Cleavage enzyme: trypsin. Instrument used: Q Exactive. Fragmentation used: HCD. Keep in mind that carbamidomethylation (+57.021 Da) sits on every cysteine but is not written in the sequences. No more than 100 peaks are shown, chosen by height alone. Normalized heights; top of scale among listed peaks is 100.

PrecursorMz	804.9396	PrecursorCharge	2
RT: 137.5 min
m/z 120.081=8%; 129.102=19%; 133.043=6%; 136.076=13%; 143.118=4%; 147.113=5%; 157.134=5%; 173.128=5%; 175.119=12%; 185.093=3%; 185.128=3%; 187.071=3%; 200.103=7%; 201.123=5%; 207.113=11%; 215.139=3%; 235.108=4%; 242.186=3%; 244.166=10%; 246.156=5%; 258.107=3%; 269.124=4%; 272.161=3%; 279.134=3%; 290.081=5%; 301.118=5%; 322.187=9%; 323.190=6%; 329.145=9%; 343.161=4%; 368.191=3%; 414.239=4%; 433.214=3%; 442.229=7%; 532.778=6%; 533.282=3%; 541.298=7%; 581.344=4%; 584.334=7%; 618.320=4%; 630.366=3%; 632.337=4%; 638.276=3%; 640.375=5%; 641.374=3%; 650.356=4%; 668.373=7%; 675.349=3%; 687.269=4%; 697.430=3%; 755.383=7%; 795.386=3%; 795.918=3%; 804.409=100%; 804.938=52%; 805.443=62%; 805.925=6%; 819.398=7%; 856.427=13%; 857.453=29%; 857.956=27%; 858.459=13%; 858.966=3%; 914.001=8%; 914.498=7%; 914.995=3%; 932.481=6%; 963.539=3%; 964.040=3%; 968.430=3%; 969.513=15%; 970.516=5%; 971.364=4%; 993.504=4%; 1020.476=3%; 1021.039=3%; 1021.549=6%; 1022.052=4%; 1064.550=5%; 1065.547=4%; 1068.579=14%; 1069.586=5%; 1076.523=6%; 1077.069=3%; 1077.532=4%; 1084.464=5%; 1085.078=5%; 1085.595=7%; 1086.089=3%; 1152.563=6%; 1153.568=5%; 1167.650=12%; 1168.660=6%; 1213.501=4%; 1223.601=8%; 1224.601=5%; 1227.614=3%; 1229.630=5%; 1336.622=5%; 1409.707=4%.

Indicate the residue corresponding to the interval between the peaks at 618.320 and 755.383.
The gap comes to 137.063. The residue that fits is histidine (H), residue mass 137.059.

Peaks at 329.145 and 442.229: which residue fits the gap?
The gap amounts to 113.084; the matching residue is leucine or isoleucine (L/I) at residue mass 113.084.

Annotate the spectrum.
y1+ at 175.12, b3+ at 200.10, int(GAE) at 258.11, b4+ at 329.15, b5+ at 442.23, b6+ at 541.30, y5+ at 618.32, y6+ at 755.38, p++ at 804.94, p++ 13C at 805.44, y7+ at 856.43, y8+ at 969.51, y8+ 13C at 970.52, y9+ at 1068.58, y9+ 13C at 1069.59, y10+ at 1167.65, y10+ 13C at 1168.66

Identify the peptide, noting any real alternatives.
AGAEIVVITHEVSQR
Assignment confidence: 0.99

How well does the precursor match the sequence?
Calculated m/z: 804.9388; error: +0.9 ppm.

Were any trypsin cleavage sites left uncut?
The peptide contains none.